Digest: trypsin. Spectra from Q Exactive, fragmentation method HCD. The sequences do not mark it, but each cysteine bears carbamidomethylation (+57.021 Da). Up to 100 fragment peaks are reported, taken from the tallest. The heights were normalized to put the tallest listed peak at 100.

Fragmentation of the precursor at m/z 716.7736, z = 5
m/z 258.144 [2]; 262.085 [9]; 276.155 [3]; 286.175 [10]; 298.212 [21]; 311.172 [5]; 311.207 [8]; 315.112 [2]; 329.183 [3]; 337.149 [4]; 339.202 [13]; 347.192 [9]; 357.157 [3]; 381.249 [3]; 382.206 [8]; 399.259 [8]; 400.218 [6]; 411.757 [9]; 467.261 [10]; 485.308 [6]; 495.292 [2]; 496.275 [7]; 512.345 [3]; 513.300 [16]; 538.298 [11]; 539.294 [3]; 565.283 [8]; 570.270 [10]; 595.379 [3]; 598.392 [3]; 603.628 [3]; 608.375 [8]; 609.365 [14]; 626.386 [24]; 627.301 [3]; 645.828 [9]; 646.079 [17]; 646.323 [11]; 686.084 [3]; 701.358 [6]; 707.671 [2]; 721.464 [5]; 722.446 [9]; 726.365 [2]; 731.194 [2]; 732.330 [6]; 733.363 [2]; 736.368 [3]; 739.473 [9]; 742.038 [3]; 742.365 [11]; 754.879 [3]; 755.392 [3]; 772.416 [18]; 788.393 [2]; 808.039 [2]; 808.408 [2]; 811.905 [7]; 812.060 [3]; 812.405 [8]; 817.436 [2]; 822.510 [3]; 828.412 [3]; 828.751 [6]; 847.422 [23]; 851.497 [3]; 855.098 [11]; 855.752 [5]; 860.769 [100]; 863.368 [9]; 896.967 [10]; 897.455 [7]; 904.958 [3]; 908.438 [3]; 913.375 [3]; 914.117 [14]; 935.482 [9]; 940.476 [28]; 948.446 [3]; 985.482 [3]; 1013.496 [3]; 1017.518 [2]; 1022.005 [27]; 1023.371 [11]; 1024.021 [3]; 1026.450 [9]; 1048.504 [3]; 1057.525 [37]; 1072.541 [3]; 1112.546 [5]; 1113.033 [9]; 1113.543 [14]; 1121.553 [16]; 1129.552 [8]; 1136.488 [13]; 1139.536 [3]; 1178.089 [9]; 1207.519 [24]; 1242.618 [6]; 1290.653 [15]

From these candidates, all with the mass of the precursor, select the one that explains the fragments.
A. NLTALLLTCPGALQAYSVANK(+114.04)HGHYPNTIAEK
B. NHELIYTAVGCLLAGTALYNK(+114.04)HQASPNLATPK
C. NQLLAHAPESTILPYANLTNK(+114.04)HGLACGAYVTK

Option: A; peptide: NLTALLLTCPGALQAYSVANK(+114.04)HGHYPNTIAEK. b and y ions matched to peaks: 26 for A, 0 for B and 0 for C.

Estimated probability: 99%
Explained peaks:
y23^3: 860.769
y18^2: 1057.525
y16^2: 940.476
y17^2: 1022.005
b6: 626.386
y14^2: 847.422
internal-ALL: 298.212
y7: 772.416
y19^2: 1121.553
b5: 513.300
y23^2: 1290.653
y24^3: 914.117
y19-NH3^2+i: 1113.543
b6-NH3: 609.365
internal-PGAL: 339.202
internal-PGALQA: 538.298
internal-LTA: 286.175
y15^2: 896.967
internal-PGALQ: 467.261
y3: 347.192
y8: 935.482
b7: 739.473
y20^2: 1178.089
y19-NH3^2: 1113.033
internal-TC: 262.085
b7-NH3: 722.446
y10^2: 565.283
y13^2+i: 812.405
b4-H2O: 382.206
b6-H2O: 608.375
y10: 1129.552
internal-LTAL: 399.259
b5-NH3: 496.275
y13^2: 811.905
y22^3+i: 828.751
b4: 400.218
a5: 485.308
y10-NH3: 1112.546
b7-H2O: 721.464
b3-H2O: 311.172
y7-NH3: 755.392
y22^3: 828.412
y9: 1072.541
y17-NH3^2: 1013.496
y12^2: 754.879
b8-H2O: 822.510
y2: 276.155
y26^3: 985.482
a6: 598.392
b3: 329.183
y18-H2O^2: 1048.504
y2-H2O: 258.144
b5-H2O: 495.292
internal-CPG: 315.112